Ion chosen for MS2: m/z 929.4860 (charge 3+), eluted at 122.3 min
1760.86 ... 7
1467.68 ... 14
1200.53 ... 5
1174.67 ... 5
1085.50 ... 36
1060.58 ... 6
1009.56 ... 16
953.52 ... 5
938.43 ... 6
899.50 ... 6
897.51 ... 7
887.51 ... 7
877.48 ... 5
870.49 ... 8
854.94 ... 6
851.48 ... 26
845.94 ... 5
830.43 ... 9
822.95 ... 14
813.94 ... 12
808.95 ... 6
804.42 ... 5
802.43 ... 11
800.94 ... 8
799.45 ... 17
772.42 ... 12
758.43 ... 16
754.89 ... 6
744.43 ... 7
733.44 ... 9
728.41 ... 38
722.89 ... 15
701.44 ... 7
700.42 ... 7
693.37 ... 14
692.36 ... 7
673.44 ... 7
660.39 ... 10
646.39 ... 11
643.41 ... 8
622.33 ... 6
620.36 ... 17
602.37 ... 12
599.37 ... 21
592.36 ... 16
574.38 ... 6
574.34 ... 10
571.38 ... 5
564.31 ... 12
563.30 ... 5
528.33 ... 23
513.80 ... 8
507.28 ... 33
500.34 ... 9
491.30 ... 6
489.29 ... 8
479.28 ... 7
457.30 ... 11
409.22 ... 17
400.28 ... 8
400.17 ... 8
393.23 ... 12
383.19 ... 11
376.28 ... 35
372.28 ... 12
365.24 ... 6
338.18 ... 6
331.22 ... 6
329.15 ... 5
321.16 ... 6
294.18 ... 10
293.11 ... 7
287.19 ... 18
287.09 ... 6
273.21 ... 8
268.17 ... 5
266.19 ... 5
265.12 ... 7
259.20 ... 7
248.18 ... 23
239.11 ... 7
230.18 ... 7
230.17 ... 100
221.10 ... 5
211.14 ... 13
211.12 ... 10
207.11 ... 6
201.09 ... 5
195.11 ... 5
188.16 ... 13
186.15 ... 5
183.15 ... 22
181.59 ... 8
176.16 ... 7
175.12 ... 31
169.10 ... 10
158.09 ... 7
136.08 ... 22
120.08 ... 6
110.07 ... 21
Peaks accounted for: 175.12 y1, 338.18 y2, 409.22 y3, 938.43 y8, 1085.50 y9, 1200.53 y10, 1467.68 y13, 1760.86 y16, 287.19 b1, 400.28 b2, 457.30 b3, 528.33 b4, 599.37 b5, 728.41 b6, 799.45 b7, 870.49 b8, 513.80 b9++, 660.39 b12++, 744.43 b14++, 851.48 b16++, 953.52 b18++, 158.09 y1-NH3, 321.16 y2-NH3, 1009.56 b9-NH3, 259.20 a1, 372.28 a2, 500.34 a4, 571.38 a5, 700.42 a6, 268.17 VPA internal, 294.18 PPV internal, 329.15 QEA internal, 383.19 PAVD internal, 120.08 Imm-F, 136.08 Imm-Y, 230.17 whole tag
Hits: {"[TMT6plex]-GLGAAEAARPPVPAVDFGNTQEAYR": "99%"}
Molecular formula: C120[13C]4H193N34[15N]O38 | Calculated mass: 2785.4350 Da | Cleavages seen: 18 of 24 | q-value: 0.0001 | Measured neutral mass: 2785.436 Da

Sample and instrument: This sample is of Sus scrofa domesticus origin. The sample: material: lung tissue; tmt mix: control and hydrogen sulfide inhalation lung samples; fraction: fraction 4. Proteins were proteolysed with trypsin. Precursors were fragmented using HCD; instrument: Orbitrap Fusion Lumos.